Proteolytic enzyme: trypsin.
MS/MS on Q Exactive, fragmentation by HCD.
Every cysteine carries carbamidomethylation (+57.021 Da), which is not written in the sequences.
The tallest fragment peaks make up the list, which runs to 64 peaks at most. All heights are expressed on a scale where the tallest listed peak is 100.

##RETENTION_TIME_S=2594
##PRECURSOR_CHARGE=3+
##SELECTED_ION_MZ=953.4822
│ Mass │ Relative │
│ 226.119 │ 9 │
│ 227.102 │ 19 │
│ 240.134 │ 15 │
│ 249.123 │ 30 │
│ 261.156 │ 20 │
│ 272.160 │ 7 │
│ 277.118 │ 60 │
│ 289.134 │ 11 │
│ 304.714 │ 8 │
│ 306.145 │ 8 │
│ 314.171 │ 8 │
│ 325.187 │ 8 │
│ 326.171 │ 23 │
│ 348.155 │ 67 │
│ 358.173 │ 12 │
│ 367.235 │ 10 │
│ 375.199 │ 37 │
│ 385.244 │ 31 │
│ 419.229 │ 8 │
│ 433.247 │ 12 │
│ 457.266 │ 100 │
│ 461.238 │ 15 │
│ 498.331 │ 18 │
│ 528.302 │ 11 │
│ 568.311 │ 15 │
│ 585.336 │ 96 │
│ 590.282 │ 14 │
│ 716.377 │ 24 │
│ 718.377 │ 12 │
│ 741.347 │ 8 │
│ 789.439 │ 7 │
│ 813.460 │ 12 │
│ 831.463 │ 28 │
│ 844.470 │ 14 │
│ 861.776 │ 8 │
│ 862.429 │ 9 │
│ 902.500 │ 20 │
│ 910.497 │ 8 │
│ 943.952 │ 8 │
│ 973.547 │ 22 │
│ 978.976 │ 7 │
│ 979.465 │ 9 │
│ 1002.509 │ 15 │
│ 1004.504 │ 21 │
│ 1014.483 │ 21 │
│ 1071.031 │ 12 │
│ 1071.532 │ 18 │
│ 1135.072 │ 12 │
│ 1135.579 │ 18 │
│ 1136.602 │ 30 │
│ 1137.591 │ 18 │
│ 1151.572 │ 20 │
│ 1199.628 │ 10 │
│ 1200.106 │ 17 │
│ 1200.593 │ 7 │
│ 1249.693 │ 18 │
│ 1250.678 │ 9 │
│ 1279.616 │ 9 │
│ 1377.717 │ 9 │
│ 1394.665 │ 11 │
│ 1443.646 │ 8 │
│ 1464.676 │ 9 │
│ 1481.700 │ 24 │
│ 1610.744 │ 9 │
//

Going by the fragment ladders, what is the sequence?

Precursor (3+) at m/z 953.4822: neutral mass 2857.425 Da.

y ladder (C-terminus first), start = water + proton (19.018):
y2 261.156: +242.138 = a gap that fits E + L/I, or K + N (order open)
y3 375.199: +114.043 = N
y5 585.336: +210.137 = a gap that fits L/I + P (order open)
y6 716.377: +131.041 = M
y7 844.470: +128.093 = K
y8 1004.504: +160.034 = C(+57.02)
y9 1151.572: +147.068 = F
y10 1279.616: +128.044 = Q
The gap from the last y ion to the whole peptide (MH+) is 1578.82, which corresponds to a gap of unknown composition

b series, N-terminal residue first, counted from a proton (1.007):
b2 277.118: +276.111 = a gap that fits E + F (order open)
b3 348.155: +71.037 = A
b4 461.238: +113.083 = L/I
b5 590.282: +129.044 = E
b6 718.377: +128.095 = K
b7 831.463: +113.086 = L/I
b8 902.500: +71.037 = A
b9 973.547: +71.047 = A
b10 1136.602: +163.055 = Y
b11 1249.693: +113.091 = L/I

Given the precursor mass, the b ion at 1249.693 and the y ion at 1279.616 break bonds that are 330.13 apart: a gap of unknown composition

Sequence with mass gaps: {276.111}ALEKLAAYL{330.13}QFCKM{210.137}N{242.138}. I and L are not distinguished.

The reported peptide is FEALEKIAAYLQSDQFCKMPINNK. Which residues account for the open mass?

276.111 Da is FE, whose residues add up to 276.111.
330.13 Da is QSD, whose residues add up to 330.118.
210.137 Da is PI, whose residues add up to 210.137.
242.138 Da is NK, whose residues add up to 242.138.
The peptide's calculated mass is 2857.414 Da.

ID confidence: 0.99
Ions assigned: 249.123 -> a2, 261.156 -> y2, 277.118 -> b2, 289.134 -> CK internal, 306.145 -> AAY internal, 314.171 -> EAL internal, 325.187 -> PIN internal, 348.155 -> b3, 358.173 -> y3-NH3, 375.199 -> y3, 419.229 -> IAAY internal, 433.247 -> a4, 461.238 -> b4, 568.311 -> y5-NH3, 585.336 -> y5, 590.282 -> b5, 716.377 -> y6, 718.377 -> b6, 741.347 -> y12^2, 813.460 -> b7-H2O, 831.463 -> b7, 844.470 -> y7, 902.500 -> b8, 973.547 -> b9, 978.976 -> y16^2, 1004.504 -> y8, 1014.483 -> y17^2, 1071.031 -> y18^2, 1071.532 -> y18^2 isotope, 1135.072 -> y19^2, 1135.579 -> y19^2 isotope, 1136.602 -> b10, 1151.572 -> y9, 1249.693 -> b11, 1279.616 -> y10, 1394.665 -> y11, 1464.676 -> y12-NH3, 1481.700 -> y12